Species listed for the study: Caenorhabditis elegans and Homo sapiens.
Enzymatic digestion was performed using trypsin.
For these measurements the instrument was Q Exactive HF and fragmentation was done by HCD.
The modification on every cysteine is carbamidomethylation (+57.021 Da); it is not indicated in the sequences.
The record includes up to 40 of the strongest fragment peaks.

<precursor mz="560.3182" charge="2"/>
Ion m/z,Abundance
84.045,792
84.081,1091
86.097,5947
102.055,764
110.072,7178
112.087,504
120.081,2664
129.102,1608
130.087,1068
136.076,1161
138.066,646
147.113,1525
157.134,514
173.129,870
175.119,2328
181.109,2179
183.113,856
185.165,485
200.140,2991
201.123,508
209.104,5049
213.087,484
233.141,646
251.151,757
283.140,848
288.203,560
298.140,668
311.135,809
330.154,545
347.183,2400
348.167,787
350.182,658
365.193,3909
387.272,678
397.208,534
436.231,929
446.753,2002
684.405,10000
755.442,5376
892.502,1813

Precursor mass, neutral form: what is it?
The expression (m/z − 1.00728) × 2 evaluates to 1118.622 Da.

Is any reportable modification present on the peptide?
The answer is no.

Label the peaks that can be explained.
175.119 -> y1 +R | 288.203 -> y2 +L | 387.272 -> y3 +V | 684.405 -> y6 +PAE | 755.442 -> y7 +A | 892.502 -> y8 +H | 446.753 -> y8^2 | 365.193 -> b3 +NLH | 436.231 -> b4 +A | 347.183 -> b3-H2O | 348.167 -> b3-NH3 | 200.140 -> a2 | 181.109 -> internal HA-CO | 209.104 -> internal HA | 251.151 -> internal LH | 298.140 -> internal PAE | 397.208 -> internal PAEV | 84.045 -> immonium E-H2O | 86.097 -> immonium L/I | 102.055 -> immonium E | 110.072 -> immonium H | 112.087 -> immonium R-NH3

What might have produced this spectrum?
{"NLHAPAEVLR": 0.99}